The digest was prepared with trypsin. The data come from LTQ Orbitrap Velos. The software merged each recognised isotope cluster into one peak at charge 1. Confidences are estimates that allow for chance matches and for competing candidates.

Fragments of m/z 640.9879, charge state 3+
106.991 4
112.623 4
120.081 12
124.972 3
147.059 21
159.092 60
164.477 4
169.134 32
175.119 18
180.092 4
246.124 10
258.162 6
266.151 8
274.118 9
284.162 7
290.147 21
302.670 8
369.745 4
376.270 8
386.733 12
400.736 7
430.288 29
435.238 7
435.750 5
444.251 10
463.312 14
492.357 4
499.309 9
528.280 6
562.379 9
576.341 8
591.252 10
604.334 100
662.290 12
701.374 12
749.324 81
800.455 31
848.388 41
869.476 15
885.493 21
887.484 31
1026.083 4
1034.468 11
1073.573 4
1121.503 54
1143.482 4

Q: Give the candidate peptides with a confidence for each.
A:
1. (tmt)-SLC(pam)PVSWVSAWDDR | confident, 99%

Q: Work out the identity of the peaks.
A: 159.09 = W immonium; 175.12 = y1+; 246.12 = internal SW-CO; 266.15 = internal PVS-H2O; 274.12 = internal SW; 284.16 = internal PVS; 290.15 = y2+; 430.29 = b2+; 576.34 = a3+; 591.25 = y4+; 604.33 = b3+; 662.29 = y5+; 749.32 = y6+; 800.46 = b5+; 848.39 = y7+; 869.48 = b6-H2O+; 887.48 = b6+; 1034.47 = y8+; 1073.57 = b7+; 1121.50 = y9+